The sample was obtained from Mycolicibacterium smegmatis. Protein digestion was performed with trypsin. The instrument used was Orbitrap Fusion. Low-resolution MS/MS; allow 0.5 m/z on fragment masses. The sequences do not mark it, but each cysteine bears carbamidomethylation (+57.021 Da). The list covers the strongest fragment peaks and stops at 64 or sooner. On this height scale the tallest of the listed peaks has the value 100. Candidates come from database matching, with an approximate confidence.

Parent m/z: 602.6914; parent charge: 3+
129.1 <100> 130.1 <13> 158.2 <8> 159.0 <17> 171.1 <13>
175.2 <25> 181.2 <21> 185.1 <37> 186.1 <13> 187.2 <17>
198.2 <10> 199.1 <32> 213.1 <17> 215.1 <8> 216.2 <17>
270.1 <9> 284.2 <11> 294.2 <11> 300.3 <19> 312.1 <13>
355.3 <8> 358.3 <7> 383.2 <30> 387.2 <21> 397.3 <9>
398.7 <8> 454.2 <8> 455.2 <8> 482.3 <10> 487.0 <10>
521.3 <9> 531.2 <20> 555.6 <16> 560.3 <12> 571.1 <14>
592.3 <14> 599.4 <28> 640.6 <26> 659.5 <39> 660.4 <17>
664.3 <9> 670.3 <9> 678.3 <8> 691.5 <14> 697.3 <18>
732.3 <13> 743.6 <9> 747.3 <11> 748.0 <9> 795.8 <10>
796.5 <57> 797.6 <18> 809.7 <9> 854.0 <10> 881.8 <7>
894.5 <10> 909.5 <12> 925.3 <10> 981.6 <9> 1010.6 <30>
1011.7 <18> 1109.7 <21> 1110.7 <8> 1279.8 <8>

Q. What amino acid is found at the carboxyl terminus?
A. Residue: arginine (R).

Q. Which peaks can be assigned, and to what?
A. 175.2 y1; 659.5 y7; 909.5 y9; 1010.6 y10; 1109.7 y11; 555.6 y11^2; 1279.8 y13; 640.6 y13^2; 216.2 b2; 383.2 b11^3; 158.2 y1-NH3; 215.1 y2-NH3; 198.2 b2-H2O; 199.1 b2-NH3; 397.3 b4-NH3; 531.2 y16^3 or y5; 796.5 y8 or b8; 660.4 y7 isotope; 1011.7 y10 isotope; 1110.7 y11 isotope

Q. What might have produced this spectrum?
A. SKPTIAVVTLHGAIVSGR, near certain, 98%

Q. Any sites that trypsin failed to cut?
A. No missed cleavages.

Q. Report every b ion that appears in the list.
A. b2 and b11.